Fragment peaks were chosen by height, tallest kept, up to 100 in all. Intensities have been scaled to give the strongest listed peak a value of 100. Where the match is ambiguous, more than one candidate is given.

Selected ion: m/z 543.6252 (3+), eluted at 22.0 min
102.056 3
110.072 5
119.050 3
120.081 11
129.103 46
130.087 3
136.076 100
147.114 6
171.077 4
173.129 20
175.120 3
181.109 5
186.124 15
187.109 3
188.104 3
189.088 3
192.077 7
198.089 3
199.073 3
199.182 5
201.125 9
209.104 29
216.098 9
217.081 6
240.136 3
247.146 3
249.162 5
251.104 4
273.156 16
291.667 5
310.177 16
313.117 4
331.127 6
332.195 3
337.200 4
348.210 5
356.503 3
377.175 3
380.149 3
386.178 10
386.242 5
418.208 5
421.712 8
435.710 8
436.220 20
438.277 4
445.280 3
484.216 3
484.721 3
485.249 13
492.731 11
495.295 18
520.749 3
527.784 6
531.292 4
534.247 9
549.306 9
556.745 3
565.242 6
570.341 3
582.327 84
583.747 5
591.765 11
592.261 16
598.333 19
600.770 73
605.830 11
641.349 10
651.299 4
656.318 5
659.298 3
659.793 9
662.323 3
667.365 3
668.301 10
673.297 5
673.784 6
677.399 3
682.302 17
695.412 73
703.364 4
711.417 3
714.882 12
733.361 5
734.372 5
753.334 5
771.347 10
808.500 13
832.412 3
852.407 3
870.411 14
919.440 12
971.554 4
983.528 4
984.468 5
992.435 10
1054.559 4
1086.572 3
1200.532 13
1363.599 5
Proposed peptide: SLFAGVAGMKNHQIR, 90%
Molecular formula: C71H117N23O19S
Theoretical neutral mass: 1627.8617 Da
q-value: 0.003
Measured neutral mass: 1627.854 Da
Marked peaks: 110.072 (imm. H) | 120.081 (imm. F) | 173.129 (a2) | 175.120 (y1) | 201.125 (b2) | 527.784 (y9++) | 605.830 (y11++) | 641.349 (y12++) | 667.365 (y5) | 714.882 (y13++) | 983.528 (y8) | 1054.559 (y9)
Looks chimeric with: AHKFGDDVNTDYIISGKYK [z=4] - 147.114 (y1) | 209.104 (b2) | 310.177 (y2) | 337.200 (b3) | 495.295 (y4) | 582.327 (y5) | 656.318 (b6) | 695.412 (y6) | 771.347 (b7) | 808.500 (y7) | 870.411 (b8) | 971.554 (y8) | 1200.532 (b11) | 1363.599 (b12)

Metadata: The sample is from Desulfofundulus sp. TPOSR. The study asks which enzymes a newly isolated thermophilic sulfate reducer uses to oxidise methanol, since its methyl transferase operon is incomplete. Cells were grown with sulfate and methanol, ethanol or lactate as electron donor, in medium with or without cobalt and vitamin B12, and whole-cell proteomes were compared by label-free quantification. The protease used was trypsin. Peptides were fragmented with HCD and the spectra were recorded on Orbitrap Exploris 480.